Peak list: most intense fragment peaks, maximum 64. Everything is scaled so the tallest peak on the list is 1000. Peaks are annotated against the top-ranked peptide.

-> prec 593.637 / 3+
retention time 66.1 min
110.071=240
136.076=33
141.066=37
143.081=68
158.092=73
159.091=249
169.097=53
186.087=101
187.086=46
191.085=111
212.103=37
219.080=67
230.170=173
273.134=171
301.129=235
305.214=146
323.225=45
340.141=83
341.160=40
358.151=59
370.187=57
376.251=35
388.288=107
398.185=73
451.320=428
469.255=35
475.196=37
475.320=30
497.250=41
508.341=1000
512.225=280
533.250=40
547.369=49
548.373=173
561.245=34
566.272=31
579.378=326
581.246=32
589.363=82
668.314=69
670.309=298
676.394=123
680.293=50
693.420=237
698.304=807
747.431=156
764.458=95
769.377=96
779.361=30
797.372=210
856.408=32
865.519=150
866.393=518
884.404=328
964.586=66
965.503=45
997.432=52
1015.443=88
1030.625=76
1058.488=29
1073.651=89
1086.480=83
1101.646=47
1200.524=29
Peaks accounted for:
y1 +K[+304.2071]: 451.320
y2 +G: 508.341
y3 +A: 579.378
y4 +N: 693.420
y5 +A: 764.458
b2 +HY: 301.129
b3 +G: 358.151
b5 +PG: 512.225
b6 +W: 698.304
b7 +V: 797.372
b8 +S: 884.404
b9 +M: 1015.443
b10 +A: 1086.480
b11 +N: 1200.524
y4-NH3: 676.394
y5-NH3: 747.431
y7-NH3: 965.503
b3-H2O: 340.141
b6-H2O: 680.293
b7-H2O: 779.361
b8-H2O: 866.393
b9-H2O: 997.432
a2: 273.134
a6: 670.309
a7: 769.377
a8: 856.408
a10: 1058.488
int(AN-CO): 158.092
int(AN): 186.087
int(SM-CO): 191.085
int(GPG): 212.103
int(SM): 219.080
int(PGW): 341.160
int(GPGW): 398.185
immonium H: 110.071
immonium Y: 136.076
immonium W: 159.091
tag ion: 305.214
Suggested sequence: HYGPGWVSMANAGK[+304.2071]
How sure: high
Modifications: a TMTpro tag on K14
Chemical formula: C74[13C]7H120N20[15N]2O21S
Cleavages seen: 11 of 13

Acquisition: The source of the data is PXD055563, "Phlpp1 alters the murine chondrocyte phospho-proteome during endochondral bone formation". The sample analysed here came from Mus musculus. Recorded for this sample: material: chondrocytes; extract: total protein (unenriched); fraction: 06. Digestion enzyme: trypsin. These spectra were measured on Orbitrap Fusion Lumos.